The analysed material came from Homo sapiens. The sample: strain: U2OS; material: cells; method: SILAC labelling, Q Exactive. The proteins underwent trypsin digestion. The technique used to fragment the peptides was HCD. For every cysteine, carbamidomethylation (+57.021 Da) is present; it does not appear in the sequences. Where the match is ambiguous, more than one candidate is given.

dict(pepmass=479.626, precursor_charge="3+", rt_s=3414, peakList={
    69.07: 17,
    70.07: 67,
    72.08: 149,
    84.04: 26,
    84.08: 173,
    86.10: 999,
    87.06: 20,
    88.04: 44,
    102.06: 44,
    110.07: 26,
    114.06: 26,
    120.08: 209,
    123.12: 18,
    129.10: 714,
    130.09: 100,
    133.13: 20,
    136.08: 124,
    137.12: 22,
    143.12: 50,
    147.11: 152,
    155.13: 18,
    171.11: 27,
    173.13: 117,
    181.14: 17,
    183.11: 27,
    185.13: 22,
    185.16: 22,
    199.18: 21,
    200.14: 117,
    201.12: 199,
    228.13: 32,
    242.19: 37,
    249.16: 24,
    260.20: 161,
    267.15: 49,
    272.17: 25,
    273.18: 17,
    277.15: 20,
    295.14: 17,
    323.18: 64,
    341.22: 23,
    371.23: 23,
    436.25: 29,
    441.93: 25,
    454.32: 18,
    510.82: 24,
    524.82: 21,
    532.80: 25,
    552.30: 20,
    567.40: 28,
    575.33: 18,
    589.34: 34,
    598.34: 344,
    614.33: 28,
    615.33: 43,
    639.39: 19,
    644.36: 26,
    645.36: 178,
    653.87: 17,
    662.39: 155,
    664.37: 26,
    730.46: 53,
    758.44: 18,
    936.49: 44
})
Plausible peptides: {"LKFRLNLYELK": "99%"}
Monoisotopic mass: 1435.8551 Da; Share of listed intensity explained: 68%; Cleavages seen: 7 of 10; Taxon: Homo sapiens; Observed mass: 1435.856 Da; Order taken from the database: F3-R4, L5-L7
Explained peaks:
m/z 147.11: y1+
m/z 260.20: y2+
m/z 552.30: y4+
m/z 598.34: y9++
m/z 662.39: y10++
m/z 441.93: y10+++
m/z 242.19: b2+
m/z 273.18: b4++
m/z 524.82: b8++
m/z 589.34: b9++
m/z 129.10: y1-H2O+
m/z 130.09: y1-NH3+
m/z 371.23: y3-H2O+
m/z 653.87: y10-NH3++
m/z 200.14: int. LN-CO
m/z 228.13: int. LN
m/z 249.16: int. LY-CO
m/z 277.15: int. LY
m/z 84.04: immonium E-H2O
m/z 84.08: immonium K-NH3
m/z 86.10: immonium L/I
m/z 87.06: immonium N
m/z 102.06: immonium E
m/z 120.08: immonium F
m/z 136.08: immonium Y